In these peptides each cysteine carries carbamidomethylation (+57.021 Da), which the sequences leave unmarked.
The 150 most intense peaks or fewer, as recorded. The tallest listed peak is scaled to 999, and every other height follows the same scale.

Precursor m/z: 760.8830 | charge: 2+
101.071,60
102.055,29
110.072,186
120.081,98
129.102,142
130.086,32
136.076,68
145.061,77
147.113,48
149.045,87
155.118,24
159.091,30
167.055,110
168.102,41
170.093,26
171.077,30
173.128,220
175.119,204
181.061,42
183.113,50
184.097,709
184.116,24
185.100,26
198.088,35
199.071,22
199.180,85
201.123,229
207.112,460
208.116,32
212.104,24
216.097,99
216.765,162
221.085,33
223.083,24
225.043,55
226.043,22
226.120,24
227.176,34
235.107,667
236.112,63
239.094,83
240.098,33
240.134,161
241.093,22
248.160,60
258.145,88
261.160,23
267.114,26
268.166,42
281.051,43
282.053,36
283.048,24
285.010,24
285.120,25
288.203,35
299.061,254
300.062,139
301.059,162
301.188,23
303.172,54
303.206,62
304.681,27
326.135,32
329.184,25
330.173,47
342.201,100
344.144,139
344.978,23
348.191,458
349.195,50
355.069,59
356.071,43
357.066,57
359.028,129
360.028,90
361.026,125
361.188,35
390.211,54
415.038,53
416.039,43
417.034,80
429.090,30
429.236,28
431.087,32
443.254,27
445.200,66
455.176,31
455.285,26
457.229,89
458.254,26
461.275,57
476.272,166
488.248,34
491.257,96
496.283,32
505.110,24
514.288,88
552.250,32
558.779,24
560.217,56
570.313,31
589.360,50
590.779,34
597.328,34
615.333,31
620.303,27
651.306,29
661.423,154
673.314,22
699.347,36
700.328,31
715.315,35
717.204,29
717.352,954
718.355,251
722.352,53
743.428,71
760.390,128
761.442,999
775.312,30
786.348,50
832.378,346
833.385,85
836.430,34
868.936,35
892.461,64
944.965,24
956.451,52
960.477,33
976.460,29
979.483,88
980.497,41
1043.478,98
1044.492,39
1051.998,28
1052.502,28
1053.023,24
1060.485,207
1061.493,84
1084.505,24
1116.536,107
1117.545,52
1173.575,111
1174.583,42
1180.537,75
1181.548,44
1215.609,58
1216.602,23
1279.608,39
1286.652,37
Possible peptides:
#1 SFLLK[+100.0160]DPETSQR [99%]
Precursor error: -0.3 ppm | Matched intensity: 35% | Backbone bonds with an ion: 9 of 11 | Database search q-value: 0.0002 | Protein match: Serine hydroxymethyltransferase, mitochondrial (Shmt2, Q9CZN7) | Observed mass: 1519.751 Da | Order not fixed by the main ion series: S1-F2, S10-Q11
Labelled peaks: 101.071 [imm. Q] | 102.055 [imm. E] | 120.081 [imm. F] | 175.119 [y1] | 207.112 [a2] | 208.116 [a2 iso1] | 235.107 [b2] | 236.112 [b2 iso1] | 348.191 [b3] | 349.195 [b3 iso1] | 390.211 [y3] | 455.285 [internal-LLK[+100.0160]] | 457.229 [internal-LK[+100.0160]D] | 461.275 [b4] | 491.257 [y4] | 570.313 [internal-LLK[+100.0160]D] | 620.303 [y5] | 699.347 [y6-H2O] | 700.328 [y6-NH3] | 717.352 [y6] | 718.355 [y6 iso1] | 832.378 [y7] | 833.385 [y7 iso1] | 1060.485 [y8] | 1061.493 [y8 iso1] | 1173.575 [y9] | 1174.583 [y9 iso1] | 1286.652 [y10]

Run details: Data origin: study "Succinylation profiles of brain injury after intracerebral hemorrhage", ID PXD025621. Organism of origin: Mus musculus. Sample conditions: strain: C57BL/6; material: brain tissue; treatment: sham (saline injection); time: 3 days after surgery; extract: succinyllysine-enriched peptides. The peptides come from proteins digested with trypsin. The mass spectrometer used was Q Exactive HF, with HCD as the fragmentation method.